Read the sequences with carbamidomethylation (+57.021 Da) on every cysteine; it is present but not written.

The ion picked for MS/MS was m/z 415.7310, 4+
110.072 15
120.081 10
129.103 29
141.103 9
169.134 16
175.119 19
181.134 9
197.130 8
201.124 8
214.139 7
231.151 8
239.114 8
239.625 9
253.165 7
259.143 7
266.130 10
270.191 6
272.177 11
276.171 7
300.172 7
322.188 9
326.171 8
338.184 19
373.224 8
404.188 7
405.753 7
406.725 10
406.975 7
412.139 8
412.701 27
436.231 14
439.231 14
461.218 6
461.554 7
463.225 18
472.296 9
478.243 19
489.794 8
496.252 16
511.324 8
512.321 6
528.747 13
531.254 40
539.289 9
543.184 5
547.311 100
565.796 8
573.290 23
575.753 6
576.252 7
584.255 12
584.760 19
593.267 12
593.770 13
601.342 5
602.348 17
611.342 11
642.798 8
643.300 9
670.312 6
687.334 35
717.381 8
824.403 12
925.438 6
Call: LRLEAARPADAGTYR (0.99)
Modified residues: none; Chemical formula: C71H118N24O22; Theoretical neutral mass: 1658.8853 Da; From protein: Immunoglobulin superfamily member 8 (Igsf8, Q8R366); Measured neutral mass: 1658.895 Da
Fragment annotation:
- y1, 175.119
- y2, 338.184
- y3, 439.231
- y4, 496.252
- b2, 270.191
- b4, 512.321
- b7++, 405.753
- b9++, 489.794
- b10++, 547.311
- b12++, 611.342
- y4-H2O, 478.243
- y4-H2O++, 239.625
- y11-H2O++, 565.796
- b2-NH3, 253.165

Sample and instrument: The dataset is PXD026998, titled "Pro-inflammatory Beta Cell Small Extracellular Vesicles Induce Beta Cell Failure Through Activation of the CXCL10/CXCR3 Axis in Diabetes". Derived from Mus musculus. The sample was digested using trypsin. Instrument: Orbitrap Fusion Lumos; fragmentation: HCD.